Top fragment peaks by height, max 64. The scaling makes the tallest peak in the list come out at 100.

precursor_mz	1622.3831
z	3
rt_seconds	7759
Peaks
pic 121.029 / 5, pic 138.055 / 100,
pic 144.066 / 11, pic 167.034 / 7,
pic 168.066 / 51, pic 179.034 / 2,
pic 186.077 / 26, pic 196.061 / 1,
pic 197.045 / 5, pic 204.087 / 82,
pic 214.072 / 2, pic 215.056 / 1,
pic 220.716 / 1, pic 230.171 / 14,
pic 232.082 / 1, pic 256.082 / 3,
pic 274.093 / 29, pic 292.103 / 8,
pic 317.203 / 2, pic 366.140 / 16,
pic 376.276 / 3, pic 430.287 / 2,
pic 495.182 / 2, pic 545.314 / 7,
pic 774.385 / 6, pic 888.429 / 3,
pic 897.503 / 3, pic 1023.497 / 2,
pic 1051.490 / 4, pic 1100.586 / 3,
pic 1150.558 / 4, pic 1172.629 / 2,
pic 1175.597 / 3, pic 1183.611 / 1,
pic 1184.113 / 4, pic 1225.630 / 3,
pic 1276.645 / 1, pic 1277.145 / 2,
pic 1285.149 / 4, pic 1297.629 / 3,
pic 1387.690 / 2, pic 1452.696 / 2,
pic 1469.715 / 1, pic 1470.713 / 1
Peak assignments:
376.276 y1+ +K[+229.1629]
897.503 y5+
317.203 b1+ +[+229.1629]-S
430.287 b2+ +L
545.314 b3+ +D
774.385 b5+ +ND
888.429 b6+ +N
1051.490 b7+ +Y
1150.558 b8+ +V
1297.629 b9+ +F
1469.715 b11+ +TA
1452.696 b11-NH3+
1023.497 a7+
138.055 HexNAc fragment
144.066 HexNAc fragment
168.066 HexNAc-2H2O
186.077 HexNAc-H2O
204.087 HexNAc
366.140 HexHexNAc
1183.611 Y0++
1285.149 Y1++
230.171 whole tag
1470.713 b11+ isotope
ID: [+229.1629]-SLDNDNYVFTAPYFNK[+229.1629] carrying about 2499 Da of N-glycan of unsettled composition [high]
Neutral mass: 4864.127 Da

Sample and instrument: Biological source: Mus musculus. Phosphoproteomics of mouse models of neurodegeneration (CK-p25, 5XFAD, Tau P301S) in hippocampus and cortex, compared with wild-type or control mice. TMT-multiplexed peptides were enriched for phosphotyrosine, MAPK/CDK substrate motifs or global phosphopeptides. Conditions of this sample: method: TMT labelled, phosphopeptide enrichment, LC-MS/MS. Protease for the digest: trypsin. Precursors were fragmented using HCD.